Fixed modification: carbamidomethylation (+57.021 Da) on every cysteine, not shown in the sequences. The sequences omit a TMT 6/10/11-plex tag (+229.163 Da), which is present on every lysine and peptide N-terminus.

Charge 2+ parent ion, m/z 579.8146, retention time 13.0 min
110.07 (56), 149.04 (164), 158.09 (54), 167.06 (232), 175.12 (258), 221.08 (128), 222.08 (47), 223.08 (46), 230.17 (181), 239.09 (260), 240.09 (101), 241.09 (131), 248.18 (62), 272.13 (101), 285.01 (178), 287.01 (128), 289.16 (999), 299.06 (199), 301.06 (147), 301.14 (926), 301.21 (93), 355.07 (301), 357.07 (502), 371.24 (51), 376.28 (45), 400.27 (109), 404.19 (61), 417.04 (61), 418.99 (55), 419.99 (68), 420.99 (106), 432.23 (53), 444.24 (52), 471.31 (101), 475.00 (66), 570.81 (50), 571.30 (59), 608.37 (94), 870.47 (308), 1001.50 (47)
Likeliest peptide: AVAHFN[+0.9840]NR
Conf.: 0.99
Other candidates: none
Chemical formula: C48[13C]4H80N15[15N]O14 | Mass error: +0.2 ppm | Share of listed intensity explained: 38% | Bonds covered: 7 of 7 | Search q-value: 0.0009 | Organism: Oceanidesulfovibrio marinus | Measured neutral mass: 1157.615 Da
Fragment annotation: {"y2": 289.16, "b6": 870.47, "y1": 175.12, "cleaved tag": 230.17, "b2": 400.27, "b3": 471.31, "y2-NH3": 272.13, "b4": 608.37, "b1": 301.21, "y3": 404.19, "precursor-NH3^2": 571.30, "imm(H)": 110.07, "y1-NH3": 158.09, "precursor-H2O^2": 570.81}

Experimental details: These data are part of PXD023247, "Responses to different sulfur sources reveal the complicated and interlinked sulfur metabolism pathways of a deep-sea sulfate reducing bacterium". Species of origin: Oceanidesulfovibrio marinus. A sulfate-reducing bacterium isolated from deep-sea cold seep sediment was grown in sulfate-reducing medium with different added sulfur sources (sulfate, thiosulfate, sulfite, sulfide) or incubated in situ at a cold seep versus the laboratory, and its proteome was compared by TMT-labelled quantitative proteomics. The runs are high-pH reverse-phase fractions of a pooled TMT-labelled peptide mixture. The protease used was trypsin. Fragment spectra were generated by HCD and measured on Q Exactive Plus.